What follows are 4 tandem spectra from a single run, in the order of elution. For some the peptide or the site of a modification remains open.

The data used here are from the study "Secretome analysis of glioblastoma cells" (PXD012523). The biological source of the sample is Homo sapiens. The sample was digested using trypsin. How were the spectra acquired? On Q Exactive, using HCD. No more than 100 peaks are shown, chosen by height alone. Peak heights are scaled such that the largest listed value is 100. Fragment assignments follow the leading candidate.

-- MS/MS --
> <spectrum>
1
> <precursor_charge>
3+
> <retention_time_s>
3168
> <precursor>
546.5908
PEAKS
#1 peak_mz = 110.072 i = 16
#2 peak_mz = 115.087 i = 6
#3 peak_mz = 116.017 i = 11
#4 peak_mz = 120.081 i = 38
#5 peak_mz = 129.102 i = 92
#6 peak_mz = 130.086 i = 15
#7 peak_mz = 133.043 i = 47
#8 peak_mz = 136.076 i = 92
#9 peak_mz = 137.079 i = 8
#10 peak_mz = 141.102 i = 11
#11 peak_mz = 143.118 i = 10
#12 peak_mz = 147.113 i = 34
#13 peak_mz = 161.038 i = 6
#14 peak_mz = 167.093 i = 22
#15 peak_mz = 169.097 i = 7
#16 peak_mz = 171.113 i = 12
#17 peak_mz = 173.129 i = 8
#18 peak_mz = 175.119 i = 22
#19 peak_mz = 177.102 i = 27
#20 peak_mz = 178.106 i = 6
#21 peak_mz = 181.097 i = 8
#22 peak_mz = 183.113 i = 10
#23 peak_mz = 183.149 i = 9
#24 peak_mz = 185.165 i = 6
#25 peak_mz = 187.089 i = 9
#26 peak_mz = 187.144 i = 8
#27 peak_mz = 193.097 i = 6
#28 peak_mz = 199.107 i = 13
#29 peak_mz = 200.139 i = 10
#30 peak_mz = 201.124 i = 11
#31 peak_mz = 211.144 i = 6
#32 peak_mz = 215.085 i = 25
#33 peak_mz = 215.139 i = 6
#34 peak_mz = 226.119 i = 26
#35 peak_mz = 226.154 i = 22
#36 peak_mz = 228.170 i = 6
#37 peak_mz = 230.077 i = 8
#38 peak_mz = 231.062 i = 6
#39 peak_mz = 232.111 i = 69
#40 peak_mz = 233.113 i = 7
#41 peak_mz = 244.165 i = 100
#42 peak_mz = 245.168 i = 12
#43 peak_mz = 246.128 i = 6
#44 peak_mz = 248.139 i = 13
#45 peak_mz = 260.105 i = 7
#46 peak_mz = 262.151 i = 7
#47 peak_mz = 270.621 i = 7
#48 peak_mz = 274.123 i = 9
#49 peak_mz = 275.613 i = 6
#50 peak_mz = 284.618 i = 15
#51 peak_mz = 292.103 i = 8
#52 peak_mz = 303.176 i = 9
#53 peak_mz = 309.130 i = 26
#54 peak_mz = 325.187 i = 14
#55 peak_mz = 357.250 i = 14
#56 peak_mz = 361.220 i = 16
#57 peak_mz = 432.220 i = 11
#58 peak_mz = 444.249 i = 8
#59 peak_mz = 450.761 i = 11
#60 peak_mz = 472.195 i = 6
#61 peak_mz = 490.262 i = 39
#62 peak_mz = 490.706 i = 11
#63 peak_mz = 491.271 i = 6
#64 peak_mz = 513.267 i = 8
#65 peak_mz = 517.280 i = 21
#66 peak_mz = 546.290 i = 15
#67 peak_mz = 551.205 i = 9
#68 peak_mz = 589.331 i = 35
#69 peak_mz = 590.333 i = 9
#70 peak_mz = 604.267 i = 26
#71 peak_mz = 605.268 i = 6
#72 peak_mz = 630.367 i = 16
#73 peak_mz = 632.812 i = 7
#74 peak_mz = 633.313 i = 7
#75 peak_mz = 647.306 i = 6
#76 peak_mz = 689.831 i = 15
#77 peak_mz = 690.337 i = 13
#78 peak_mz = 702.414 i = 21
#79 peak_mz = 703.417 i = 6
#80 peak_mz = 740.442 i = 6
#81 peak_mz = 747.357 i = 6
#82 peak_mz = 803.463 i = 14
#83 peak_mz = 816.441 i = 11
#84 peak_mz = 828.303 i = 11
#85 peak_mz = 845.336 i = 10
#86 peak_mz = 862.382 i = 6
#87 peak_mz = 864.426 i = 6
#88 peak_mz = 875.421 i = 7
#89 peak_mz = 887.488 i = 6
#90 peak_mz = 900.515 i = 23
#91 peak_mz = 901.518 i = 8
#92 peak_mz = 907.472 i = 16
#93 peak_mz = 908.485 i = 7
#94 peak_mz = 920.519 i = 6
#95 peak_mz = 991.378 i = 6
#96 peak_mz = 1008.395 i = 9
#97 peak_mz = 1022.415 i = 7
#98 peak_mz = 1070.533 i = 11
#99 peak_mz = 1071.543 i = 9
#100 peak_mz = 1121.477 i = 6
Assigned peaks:
147.113 → y1 +K
244.165 → y2 +P
357.250 → y3 +L
517.280 → y4 +C(+57.02)
630.367 → y5 +L
907.472 → y8 +GGY
1070.533 → y9 +Y
632.812 → y10++ +H(+57.02)
689.831 → y11++ +N
260.105 → b2 +C(+57.02)V
284.618 → b4++ +NH(+57.02)
845.336 → b7 +YGG
1008.395 → b8 +Y
1121.477 → b9 +L
129.102 → y1-H2O
130.086 → y1-NH3
226.154 → y2-H2O
551.205 → b4-NH3
275.613 → b4-H2O++
828.303 → b7-NH3
991.378 → b8-NH3
133.043 → a1
232.111 → a2
472.195 → internal NH(+57.02)Y
110.072 → imm(H)
136.076 → imm(Y)
137.079 → imm(Y) M+1
233.113 → a2 M+1
245.168 → y2 M+1
633.313 → y10++ M+1
690.337 → y11++ M+1
1071.543 → y9 M+1
Rank 1: C(+57.02)VNH(+57.02)YGGYLC(+57.02)LPK - 90%
Mods: carbamidomethylation on C1, carbamidomethylation on H4 and carbamidomethylation on C10
Precursor mass error: +0.9 ppm
Bonds covered: 10 of 12
Residues the ladder does not order: C1-V2

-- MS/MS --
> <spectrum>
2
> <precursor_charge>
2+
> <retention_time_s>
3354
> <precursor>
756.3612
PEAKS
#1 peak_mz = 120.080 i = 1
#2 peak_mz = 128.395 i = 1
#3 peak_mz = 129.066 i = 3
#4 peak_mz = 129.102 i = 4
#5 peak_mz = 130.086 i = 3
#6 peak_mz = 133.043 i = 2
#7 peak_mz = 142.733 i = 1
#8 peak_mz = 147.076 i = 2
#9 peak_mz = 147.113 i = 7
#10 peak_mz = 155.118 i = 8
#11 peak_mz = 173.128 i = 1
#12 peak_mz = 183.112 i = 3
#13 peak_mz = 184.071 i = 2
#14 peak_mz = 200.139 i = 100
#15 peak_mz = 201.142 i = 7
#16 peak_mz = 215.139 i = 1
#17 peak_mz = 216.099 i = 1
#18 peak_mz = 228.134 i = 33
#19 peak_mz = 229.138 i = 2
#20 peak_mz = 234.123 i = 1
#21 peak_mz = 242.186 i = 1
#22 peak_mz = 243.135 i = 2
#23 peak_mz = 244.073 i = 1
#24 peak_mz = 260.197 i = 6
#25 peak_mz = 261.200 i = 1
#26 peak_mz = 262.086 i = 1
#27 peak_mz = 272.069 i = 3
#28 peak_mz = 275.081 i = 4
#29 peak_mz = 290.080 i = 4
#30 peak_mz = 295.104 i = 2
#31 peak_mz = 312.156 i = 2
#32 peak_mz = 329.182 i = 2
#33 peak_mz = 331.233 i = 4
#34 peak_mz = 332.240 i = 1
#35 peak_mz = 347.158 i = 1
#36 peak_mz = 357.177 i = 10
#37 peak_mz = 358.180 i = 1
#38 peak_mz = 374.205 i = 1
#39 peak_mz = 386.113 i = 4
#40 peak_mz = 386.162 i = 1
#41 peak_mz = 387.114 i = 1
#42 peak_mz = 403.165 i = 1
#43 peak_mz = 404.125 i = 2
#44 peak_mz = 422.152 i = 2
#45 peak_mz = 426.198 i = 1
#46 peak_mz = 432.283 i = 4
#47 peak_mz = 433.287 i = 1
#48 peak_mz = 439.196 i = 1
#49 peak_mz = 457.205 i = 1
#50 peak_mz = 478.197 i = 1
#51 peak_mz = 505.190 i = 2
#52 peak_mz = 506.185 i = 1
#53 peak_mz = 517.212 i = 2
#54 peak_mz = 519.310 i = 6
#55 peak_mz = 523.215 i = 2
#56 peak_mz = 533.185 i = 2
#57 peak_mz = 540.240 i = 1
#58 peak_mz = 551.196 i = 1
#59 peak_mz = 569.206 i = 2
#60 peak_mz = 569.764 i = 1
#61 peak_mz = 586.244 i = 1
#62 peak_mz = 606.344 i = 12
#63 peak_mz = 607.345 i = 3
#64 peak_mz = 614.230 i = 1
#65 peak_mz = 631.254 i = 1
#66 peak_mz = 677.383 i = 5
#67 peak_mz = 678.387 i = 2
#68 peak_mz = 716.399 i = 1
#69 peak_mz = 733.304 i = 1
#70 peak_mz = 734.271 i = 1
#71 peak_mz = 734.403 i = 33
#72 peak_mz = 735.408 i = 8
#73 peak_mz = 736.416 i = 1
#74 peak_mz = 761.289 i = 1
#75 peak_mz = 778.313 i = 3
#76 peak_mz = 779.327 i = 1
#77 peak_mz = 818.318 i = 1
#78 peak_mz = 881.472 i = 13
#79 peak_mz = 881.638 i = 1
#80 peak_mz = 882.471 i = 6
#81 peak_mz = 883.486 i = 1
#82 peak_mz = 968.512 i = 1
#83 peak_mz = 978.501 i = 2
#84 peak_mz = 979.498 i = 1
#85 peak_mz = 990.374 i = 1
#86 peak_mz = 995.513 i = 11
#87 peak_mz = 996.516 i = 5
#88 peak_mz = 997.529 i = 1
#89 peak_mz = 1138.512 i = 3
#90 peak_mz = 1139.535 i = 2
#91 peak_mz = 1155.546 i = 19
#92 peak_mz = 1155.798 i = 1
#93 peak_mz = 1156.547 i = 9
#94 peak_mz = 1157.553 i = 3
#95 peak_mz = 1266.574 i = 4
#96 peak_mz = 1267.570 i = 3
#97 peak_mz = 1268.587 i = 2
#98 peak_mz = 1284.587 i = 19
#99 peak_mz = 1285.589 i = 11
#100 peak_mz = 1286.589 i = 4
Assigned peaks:
147.113 → y1 +K
260.197 → y2 +L
331.233 → y3 +A
432.283 → y4 +T
519.310 → y5 +S
606.344 → y6 +S
677.383 → y7 +A
734.403 → y8 +G
881.472 → y9 +F
995.513 → y10 +N
1155.546 → y11 +C(+57.02)
1284.587 → y12 +E
228.134 → b2 +(+57.02)-GL
357.177 → b3 +E
517.212 → b4 +C(+57.02)
631.254 → b5 +N
778.313 → b6 +F
129.102 → y1-H2O
130.086 → y1-NH3
242.186 → y2-H2O
716.399 → y8-H2O
1138.512 → y11-NH3
569.764 → y11-NH3++
1266.574 → y12-H2O
761.289 → b6-NH3
818.318 → b7-NH3
200.139 → a2
329.182 → a3
129.066 → internal GA
215.139 → internal LE-CO
216.099 → internal GAS
243.135 → internal LE
262.086 → internal EC(+57.02)-CO
272.069 → internal EC(+57.02)-H2O
275.081 → internal C(+57.02)N
290.080 → internal EC(+57.02)
347.158 → internal ASST
386.113 → internal EC(+57.02)N-H2O
403.165 → internal LEC(+57.02)
404.125 → internal EC(+57.02)N
120.080 → imm(F)
133.043 → imm(C(cam))
201.142 → a2 M+1
229.138 → b2 M+1
261.200 → y2 M+1
332.240 → y3 M+1
358.180 → b3 M+1
387.114 → internal EC(+57.02)N-H2O M+1
433.287 → y4 M+1
607.345 → y6 M+1
678.387 → y7 M+1
735.408 → y8 M+1
736.416 → y8 M+2
882.471 → y9 M+1
996.516 → y10 M+1
1156.547 → y11 M+1
1157.553 → y11 M+2
1267.570 → y12-H2O M+1
1285.589 → y12 M+1
1286.589 → y12 M+2
Rank 1: (+57.02)-GLEC(+57.02)NFGASSTALK - 65%

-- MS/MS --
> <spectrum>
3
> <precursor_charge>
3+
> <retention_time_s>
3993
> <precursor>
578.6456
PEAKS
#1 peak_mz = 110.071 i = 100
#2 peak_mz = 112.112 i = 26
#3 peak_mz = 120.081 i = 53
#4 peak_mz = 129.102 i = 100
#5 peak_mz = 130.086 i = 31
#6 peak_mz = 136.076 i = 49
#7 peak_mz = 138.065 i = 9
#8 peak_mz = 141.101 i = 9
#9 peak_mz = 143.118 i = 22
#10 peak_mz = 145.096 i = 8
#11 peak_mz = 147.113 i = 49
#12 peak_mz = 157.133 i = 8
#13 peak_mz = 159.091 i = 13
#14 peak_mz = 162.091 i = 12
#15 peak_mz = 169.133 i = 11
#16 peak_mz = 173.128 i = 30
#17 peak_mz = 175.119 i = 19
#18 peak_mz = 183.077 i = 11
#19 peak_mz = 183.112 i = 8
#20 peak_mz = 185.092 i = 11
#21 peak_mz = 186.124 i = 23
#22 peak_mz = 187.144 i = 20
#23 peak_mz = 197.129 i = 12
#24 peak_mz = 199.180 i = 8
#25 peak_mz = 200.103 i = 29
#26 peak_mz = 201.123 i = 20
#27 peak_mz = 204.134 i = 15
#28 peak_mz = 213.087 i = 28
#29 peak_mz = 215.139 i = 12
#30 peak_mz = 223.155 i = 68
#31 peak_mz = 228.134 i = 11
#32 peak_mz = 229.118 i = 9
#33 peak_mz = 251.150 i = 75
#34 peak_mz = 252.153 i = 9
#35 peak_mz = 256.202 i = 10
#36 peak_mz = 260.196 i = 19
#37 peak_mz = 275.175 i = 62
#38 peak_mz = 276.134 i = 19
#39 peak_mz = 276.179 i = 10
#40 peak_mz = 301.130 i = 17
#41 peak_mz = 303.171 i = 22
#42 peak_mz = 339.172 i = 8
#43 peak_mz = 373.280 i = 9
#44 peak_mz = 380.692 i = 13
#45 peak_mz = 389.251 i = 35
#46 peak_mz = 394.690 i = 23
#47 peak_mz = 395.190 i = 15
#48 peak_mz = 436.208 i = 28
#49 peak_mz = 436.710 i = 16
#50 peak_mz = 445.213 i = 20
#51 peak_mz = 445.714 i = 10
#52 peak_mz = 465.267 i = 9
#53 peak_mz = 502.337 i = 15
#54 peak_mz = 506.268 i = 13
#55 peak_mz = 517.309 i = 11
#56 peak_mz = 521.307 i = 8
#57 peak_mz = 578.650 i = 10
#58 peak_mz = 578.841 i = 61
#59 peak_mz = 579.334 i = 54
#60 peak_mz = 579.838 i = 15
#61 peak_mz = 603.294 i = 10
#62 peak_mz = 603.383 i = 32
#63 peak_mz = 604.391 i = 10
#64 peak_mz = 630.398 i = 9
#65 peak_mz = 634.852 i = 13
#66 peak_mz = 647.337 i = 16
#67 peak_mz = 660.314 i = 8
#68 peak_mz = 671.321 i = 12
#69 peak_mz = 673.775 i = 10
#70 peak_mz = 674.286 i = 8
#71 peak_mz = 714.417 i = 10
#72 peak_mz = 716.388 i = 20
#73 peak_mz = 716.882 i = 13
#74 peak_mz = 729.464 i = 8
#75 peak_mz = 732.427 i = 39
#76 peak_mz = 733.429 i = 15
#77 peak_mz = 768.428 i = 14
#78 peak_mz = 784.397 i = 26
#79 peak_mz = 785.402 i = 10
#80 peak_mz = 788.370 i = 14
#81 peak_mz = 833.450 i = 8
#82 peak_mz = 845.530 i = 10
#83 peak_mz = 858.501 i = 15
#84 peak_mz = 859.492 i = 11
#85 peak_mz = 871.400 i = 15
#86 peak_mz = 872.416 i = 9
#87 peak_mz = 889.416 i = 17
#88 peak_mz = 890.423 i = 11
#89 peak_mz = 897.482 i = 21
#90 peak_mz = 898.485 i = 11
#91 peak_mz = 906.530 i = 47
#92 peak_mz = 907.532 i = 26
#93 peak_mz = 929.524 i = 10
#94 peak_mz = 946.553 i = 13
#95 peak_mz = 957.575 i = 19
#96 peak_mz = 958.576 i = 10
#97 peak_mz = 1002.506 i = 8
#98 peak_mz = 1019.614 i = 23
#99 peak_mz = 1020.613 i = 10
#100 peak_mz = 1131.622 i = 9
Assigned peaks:
147.113 → y1 +K
389.251 → y4 +GGK
502.337 → y5 +L
603.383 → y6 +T
732.427 → y7 +E
946.553 → y9 +TL
1131.622 → y11 +GQ
634.852 → y12++ +H
716.388 → y13++ +Y
303.171 → b2 +(+26.02)-YL
603.294 → b4 +YH
660.314 → b5 +G
788.370 → b6 +Q
394.690 → b6++
889.416 → b7 +T
445.213 → b7++
1002.506 → b8 +L
129.102 → y1-H2O
130.086 → y1-NH3
714.417 → y7-H2O
929.524 → y9-NH3
465.267 → y9-NH3++
871.400 → b7-H2O
436.208 → b7-H2O++
162.091 → a1
275.175 → a2
228.134 → internal LGG
110.071 → imm(H)
136.076 → imm(Y)
276.179 → a2 M+1
395.190 → b6++ M+1
436.710 → b7-H2O++ M+1
445.714 → b7++ M+1
604.391 → y6 M+1
733.429 → y7 M+1
890.423 → b7 M+1
Rank 1: (+26.02)-YLYHGQTLETLGGKK - 80%

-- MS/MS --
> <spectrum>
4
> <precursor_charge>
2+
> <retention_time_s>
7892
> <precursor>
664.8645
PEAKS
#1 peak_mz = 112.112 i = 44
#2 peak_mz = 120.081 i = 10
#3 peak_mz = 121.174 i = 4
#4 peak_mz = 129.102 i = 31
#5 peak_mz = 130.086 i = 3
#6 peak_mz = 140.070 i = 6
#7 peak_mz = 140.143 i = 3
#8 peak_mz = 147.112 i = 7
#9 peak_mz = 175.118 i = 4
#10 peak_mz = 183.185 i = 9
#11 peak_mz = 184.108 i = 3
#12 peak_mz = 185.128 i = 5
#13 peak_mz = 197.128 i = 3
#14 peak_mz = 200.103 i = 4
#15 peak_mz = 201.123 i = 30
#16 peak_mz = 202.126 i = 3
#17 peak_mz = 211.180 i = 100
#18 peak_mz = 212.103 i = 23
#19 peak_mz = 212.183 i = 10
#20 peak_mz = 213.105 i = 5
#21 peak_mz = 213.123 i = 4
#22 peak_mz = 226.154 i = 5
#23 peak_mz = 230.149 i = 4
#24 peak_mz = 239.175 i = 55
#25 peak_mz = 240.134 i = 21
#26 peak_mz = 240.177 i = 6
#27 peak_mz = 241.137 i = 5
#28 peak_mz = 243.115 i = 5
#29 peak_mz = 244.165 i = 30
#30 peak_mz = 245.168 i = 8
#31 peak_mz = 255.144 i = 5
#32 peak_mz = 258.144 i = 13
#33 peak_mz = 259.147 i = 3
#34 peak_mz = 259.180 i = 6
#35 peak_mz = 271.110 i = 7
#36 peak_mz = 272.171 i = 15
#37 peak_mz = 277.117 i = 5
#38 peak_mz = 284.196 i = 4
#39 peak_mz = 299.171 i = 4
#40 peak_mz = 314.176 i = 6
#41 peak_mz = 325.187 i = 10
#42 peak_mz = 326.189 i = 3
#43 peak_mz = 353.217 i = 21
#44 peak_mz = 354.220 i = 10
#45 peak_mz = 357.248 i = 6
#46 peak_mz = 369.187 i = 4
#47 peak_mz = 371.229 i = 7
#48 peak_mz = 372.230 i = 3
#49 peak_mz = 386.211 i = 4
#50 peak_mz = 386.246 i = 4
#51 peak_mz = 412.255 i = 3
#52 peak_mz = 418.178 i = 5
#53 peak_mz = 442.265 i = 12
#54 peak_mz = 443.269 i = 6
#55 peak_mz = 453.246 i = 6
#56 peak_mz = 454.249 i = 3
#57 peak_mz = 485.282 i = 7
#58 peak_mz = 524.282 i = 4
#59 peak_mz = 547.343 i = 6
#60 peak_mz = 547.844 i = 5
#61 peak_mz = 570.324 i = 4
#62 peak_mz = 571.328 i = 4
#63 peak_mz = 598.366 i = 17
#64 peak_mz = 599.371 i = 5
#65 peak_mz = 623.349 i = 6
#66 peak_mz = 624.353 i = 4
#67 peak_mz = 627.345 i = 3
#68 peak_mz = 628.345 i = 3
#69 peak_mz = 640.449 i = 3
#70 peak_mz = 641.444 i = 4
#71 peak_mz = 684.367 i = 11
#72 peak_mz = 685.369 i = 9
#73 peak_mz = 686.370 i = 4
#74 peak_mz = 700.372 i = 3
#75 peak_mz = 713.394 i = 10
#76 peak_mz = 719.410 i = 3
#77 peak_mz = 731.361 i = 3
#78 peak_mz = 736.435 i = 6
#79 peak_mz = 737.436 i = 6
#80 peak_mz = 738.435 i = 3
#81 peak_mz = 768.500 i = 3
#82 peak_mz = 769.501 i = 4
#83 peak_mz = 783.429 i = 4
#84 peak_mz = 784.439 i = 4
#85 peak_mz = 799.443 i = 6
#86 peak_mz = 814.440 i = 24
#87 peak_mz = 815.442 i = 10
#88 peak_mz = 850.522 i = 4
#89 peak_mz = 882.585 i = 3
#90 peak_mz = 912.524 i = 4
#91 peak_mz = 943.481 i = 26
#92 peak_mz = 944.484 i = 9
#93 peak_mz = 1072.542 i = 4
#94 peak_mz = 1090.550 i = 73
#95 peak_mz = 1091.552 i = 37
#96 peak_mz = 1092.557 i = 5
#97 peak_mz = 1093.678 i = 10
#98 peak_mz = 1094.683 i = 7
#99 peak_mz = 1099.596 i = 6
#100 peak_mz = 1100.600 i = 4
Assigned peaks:
175.118 → y1 +R
272.171 → y2 +P
386.211 → y3 +N
485.282 → y4 +V
598.366 → y5 +L
713.394 → y6 +D
814.440 → y7 +T
943.481 → y8 +E
1090.550 → y9 +F
239.175 → b2 +(+26.02)-VL
386.246 → b3 +F
731.361 → b6 +ETD
255.144 → y2-NH3
369.187 → y3-NH3
1072.542 → y9-H2O
211.180 → a2
184.108 → internal NP-CO
212.103 → internal NP
277.117 → internal FE
120.081 → imm(F)
212.183 → a2 M+1
213.105 → internal NP M+1
240.177 → b2 M+1
599.371 → y5 M+1
815.442 → y7 M+1
944.484 → y8 M+1
1091.552 → y9 M+1
1092.557 → y9 M+2
Rank 1: (+26.02)-VLFETDLVNPR - 75%